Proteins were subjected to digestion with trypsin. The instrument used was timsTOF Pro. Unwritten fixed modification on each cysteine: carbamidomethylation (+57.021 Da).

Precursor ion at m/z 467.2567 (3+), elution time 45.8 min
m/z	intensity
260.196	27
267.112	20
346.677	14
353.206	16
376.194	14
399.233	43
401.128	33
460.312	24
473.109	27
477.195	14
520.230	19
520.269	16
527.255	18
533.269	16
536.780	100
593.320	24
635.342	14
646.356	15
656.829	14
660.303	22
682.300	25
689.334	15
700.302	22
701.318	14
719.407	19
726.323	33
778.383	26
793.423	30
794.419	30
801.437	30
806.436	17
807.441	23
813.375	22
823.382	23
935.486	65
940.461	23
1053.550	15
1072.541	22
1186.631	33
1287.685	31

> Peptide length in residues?
Number of residues: 12.

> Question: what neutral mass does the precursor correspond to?
1398.748 Da, found by subtracting 1.00728 from the m/z and multiplying the difference by 3.

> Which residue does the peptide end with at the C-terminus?
Residue: lysine (K).

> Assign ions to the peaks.
260.20 y2 +LK, 460.31 y4 +LS, 719.41 y6 +CV, 806.44 y7 +S, 935.49 y8 +E, 1072.54 y9 +H, 536.78 y9++, 593.32 y10++ +L, 940.46 b8, 1053.55 b9 +L, 823.38 b7-H2O

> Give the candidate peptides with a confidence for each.
LTLHESCVLSLK
ID confidence: secure, 99%
Alternative assignments: none

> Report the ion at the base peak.
m/z 536.780 is assigned as y9++, that is, the last 9 residues (HESCVLSLK), charge 2+.

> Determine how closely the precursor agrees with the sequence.
Referenced to the computed m/z of 467.2586, the error is -4.1 ppm.

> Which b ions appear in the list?
b8 and b9.

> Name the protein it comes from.
Groucho/TLE N-terminal Q-rich domain-containing protein (EDS130_LOCUS3167, A0A813QKM1, Adineta ricciae), residues 718 to 729; number of other genes with the same peptide: 12.